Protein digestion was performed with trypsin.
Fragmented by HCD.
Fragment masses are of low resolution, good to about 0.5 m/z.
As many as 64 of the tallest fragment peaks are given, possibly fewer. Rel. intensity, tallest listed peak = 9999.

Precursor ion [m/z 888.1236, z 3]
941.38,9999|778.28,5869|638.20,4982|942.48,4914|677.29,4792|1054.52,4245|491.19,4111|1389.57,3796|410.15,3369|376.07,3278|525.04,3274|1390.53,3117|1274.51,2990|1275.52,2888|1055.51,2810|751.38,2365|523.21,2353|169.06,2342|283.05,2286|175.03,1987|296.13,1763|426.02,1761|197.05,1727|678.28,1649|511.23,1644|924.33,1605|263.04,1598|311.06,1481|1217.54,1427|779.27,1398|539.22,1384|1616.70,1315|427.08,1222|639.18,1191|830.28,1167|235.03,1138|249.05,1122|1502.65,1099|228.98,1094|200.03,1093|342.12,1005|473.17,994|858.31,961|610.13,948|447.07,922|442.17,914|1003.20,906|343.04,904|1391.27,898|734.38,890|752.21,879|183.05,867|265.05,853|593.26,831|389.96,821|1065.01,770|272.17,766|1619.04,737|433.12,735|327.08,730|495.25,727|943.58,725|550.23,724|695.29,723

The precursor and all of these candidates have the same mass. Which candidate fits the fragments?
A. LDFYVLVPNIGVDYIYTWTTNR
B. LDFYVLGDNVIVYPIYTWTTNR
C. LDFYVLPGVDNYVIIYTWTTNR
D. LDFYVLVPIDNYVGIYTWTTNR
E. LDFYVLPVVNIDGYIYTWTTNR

Candidate E. For the b and y ions, the match counts are 15 for A, 14 for B, 15 for C, 15 for D and 19 for E.

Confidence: 0.99
Labelled peaks: {"y1": 175.03, "b2": 228.98, "y2-NH3": 272.17, "b3": 376.07, "y6²⁺ or y3": 389.96, "y4-H2O": 473.17, "y4": 491.19, "a4": 511.23, "b4": 539.22, "b5": 638.20, "b5 isotope": 639.18, "y5": 677.29, "y5 isotope": 678.28, "b6": 751.38, "b6 isotope": 752.21, "y6": 778.28, "y6 isotope": 779.27, "b7-H2O": 830.28, "y14²⁺": 858.31, "y7-NH3": 924.33, "y7": 941.38, "y7 isotope": 942.48, "y8": 1054.52, "y8 isotope": 1055.51, "y9": 1217.54, "y10": 1274.51, "y10 isotope": 1275.52, "y11": 1389.57, "y11 isotope": 1390.53, "y12": 1502.65, "y13": 1616.70}